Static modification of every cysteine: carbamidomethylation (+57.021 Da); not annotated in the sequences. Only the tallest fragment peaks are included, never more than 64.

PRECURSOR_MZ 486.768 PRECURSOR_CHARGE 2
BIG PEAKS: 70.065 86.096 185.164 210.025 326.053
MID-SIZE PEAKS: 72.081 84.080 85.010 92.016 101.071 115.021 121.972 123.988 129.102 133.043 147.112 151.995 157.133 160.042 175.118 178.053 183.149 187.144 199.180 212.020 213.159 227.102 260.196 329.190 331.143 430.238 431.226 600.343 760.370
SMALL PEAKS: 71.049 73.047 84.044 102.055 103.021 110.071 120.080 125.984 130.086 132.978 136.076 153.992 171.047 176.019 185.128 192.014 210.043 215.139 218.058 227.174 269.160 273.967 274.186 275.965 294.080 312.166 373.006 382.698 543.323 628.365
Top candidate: VICGLTPGR
Probability: 0.99
Modifications: only the fixed ones
Bonds covered: 6 of 8
Source protein: Kinesin-like protein KIF23 (Kif23, E9Q5G3)
Position in protein: 445-453
Species: Mus musculus
Measured neutral mass: 971.521 Da
Order not shown by the fragments: V1-I2, P7-G8
Fragment ions: {"70.07": "immonium P", "72.08": "immonium V", "86.10": "immonium L/I", "133.04": "immonium C(cam)", "175.12": "y1+", "185.16": "a2+", "213.16": "b2+", "312.17": "y3-NH3+", "329.19": "y3+", "331.14": "int(ICG)", "430.24": "y4+", "543.32": "y5+", "600.34": "y6+", "760.37": "y7+"}

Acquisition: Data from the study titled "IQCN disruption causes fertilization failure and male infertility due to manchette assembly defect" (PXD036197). Material from Mus musculus was analysed. Experimental condition: strain: C57BL/6J; material: testis; time: 8 weeks of age; extract: calmodulin immunoprecipitation eluate. Digestion of the proteins employed trypsin. Instrument of acquisition: Q Exactive HF. The software merged each recognised isotope cluster into one peak at charge 1.